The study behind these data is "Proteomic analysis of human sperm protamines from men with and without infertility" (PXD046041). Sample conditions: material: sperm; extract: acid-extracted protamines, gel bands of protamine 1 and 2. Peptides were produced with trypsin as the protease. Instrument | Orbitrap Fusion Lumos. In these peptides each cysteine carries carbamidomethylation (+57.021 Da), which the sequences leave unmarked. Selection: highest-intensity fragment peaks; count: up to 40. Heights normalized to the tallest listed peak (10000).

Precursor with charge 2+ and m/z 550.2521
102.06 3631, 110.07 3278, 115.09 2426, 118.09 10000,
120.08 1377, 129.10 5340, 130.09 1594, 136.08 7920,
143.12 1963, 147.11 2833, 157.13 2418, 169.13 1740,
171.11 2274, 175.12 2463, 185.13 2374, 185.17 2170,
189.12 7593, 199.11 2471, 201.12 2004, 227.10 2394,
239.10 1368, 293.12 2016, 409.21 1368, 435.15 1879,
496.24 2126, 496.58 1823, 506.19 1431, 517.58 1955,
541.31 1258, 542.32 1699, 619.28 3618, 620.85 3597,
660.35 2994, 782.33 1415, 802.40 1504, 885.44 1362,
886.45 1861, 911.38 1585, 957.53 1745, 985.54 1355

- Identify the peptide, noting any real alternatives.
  {"IASEM[Oxidation]AYEAV": "99%"}

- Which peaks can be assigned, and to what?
  y1 (118.09), y2 (189.12), b2 (185.13), b6 (619.28), b8 (911.38), y2-18 (171.11), a2 (157.13), Imm-E (102.06), Imm-Y (136.08)

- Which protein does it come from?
  A-kinase anchor protein 4 (AKAP4, Q5JQC9), residues 270 to 279.

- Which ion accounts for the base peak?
  m/z 118.09 is assigned as y1, that is, the last residue (V), charge 1+.